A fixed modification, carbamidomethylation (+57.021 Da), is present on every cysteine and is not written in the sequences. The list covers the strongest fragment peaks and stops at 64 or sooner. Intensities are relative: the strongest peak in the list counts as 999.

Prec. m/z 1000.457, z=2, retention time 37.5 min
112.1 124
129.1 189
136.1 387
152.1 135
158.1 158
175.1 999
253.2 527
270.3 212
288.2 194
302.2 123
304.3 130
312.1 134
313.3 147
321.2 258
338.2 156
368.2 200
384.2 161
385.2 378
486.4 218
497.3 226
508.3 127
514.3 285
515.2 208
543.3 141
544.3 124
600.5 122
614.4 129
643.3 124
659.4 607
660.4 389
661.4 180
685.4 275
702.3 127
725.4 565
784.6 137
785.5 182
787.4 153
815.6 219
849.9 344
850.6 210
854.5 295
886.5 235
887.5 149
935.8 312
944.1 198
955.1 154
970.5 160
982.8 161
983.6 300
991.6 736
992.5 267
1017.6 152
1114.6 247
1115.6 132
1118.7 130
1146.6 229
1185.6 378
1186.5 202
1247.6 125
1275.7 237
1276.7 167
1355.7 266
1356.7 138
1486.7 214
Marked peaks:
y1	175.1
y2	338.2
y4	508.3
y6	725.4
y7	854.5
y8	983.6
y9	1114.6
y10	1185.6
y12	1355.7
y13	1486.7
y16^2+	944.1
b2	270.3
b3	385.2
b4	514.3
b6	702.3
b7	815.6
b8	886.5
b9	1017.6
b10	1146.6
b11	1275.7
y1-17	158.1
y2-17	321.2
b2-17	253.2
b4-17	497.3
b6-17	685.4
a4	486.4
a7	787.4
precursor-18^2+	991.6
immonium Y	136.1
b8 M+1	887.5
y9 M+1	1115.6
y10 M+1	1186.5
b11 M+1	1276.7
y12 M+1	1356.7
What it could be:
- IRDEMGLAMEEGCGIYR (99%)
PTMs: only the fixed ones; Elemental formula: C82H134N24O28S3; Matched intensity: 62%; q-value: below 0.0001; Precursor neutral mass: 1998.899 Da

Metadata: Organism(s): Escherichia coli. Proteolysis was carried out with trypsin. The spectra come from Orbitrap Fusion Lumos, and fragmentation was by HCD. Fragments were measured at unit resolution, so match them within 0.5 m/z.